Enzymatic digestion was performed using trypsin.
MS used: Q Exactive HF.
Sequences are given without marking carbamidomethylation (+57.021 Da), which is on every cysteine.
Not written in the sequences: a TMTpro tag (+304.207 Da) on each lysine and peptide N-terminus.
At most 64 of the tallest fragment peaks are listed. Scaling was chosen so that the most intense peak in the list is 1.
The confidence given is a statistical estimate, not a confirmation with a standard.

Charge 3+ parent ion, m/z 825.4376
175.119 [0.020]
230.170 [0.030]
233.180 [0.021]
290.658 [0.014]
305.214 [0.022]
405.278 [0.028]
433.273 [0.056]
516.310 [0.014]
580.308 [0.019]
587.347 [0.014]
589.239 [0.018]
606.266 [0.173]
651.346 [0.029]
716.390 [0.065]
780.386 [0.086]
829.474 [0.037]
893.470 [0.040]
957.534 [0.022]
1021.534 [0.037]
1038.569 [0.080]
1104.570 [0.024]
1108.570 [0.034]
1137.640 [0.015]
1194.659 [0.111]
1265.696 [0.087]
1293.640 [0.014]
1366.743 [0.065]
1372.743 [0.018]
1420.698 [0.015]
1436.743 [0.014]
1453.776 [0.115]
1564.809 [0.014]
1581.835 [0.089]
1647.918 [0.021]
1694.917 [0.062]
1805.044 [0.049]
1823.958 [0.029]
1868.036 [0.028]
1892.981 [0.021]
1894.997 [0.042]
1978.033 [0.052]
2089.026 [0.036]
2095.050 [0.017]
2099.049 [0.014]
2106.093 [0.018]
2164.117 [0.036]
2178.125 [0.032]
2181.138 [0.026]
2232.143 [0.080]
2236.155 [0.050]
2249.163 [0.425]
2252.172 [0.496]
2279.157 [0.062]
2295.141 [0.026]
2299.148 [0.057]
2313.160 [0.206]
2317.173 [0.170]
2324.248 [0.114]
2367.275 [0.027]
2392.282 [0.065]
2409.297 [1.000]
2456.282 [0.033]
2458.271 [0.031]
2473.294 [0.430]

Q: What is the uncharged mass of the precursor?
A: The neutral mass is 2473.291 Da, from (m/z − 1.00728) × 3.

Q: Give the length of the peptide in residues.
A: The peptide has 17 residues.

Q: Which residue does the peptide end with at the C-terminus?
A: It is arginine (R).

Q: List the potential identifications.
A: {"QM(+15.99)AEIQSTAGVKPSCSR": "firm, 99%"}

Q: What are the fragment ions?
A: 175.119 is y1, 305.214 is cleaved tag, 405.278 is a1, 433.273 is b1, 516.310 is b2-64, 580.308 is b2, 587.347 is b3-64, 589.239 is y5-17, 606.266 is y5, 651.346 is b3, 716.390 is b4-64, 780.386 is b4, 829.474 is b5-64, 893.470 is b5, 957.534 is b6-64, 1021.534 is b6, 1038.569 is y6, 1108.570 is b7, 1137.640 is y7, 1194.659 is y8, 1265.696 is y9, 1366.743 is y10, 1372.743 is b11-64, 1436.743 is b11, 1453.776 is y11, 1564.809 is y12-17, 1581.835 is y12, 1694.917 is y13, 1805.044 is b12-64, 1823.958 is y14, 1894.997 is y15, 1978.033 is y16-64

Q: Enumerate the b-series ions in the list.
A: b1, b2, b3, b4, b5, b6, b7 and b11.

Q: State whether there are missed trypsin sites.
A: None.

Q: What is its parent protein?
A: Neurexin-1 (Nrxn1, Q63372), residues 681 to 697 (not unique: other genes encoding it, 1).

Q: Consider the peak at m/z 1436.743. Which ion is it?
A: Ion: b11. m/z: 1436.743. Corresponds to the first 11 residues (QMAEIQSTAGV), charge 1+.